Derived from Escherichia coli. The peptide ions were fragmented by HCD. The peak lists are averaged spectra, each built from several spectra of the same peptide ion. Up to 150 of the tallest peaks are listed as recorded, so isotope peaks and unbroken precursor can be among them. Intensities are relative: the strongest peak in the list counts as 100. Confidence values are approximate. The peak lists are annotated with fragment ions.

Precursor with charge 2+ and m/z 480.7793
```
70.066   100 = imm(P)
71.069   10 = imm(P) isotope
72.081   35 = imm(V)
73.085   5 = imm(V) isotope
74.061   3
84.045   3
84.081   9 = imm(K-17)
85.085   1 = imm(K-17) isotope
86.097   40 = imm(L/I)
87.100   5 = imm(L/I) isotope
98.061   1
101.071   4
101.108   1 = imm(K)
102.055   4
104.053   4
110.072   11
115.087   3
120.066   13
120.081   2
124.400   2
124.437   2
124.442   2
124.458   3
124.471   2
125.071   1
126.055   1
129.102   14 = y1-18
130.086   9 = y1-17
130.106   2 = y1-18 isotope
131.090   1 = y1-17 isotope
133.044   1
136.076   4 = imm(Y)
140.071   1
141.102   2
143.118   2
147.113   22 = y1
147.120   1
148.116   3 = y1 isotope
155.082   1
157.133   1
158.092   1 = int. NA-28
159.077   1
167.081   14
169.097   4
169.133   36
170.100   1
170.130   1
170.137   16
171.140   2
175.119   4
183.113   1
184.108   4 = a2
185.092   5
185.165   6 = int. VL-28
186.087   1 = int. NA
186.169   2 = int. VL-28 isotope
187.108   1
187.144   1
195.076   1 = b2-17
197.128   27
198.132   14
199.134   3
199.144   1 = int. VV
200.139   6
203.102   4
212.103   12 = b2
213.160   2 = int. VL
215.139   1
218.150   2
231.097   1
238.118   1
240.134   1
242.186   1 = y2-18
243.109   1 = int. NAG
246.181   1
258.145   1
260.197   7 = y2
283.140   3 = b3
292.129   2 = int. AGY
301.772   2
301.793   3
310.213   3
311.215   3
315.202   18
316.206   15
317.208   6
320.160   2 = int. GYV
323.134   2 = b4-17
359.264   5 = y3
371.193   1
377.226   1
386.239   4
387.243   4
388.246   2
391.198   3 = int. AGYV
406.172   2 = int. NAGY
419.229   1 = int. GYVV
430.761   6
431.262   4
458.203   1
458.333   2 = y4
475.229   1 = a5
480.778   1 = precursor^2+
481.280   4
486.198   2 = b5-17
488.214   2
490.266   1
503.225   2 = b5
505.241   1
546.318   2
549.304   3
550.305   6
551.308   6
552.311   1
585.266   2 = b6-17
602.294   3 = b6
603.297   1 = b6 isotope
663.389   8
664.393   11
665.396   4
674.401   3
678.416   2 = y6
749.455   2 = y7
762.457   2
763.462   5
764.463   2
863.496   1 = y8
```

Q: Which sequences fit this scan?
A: PNAGYVVLK, probability 99%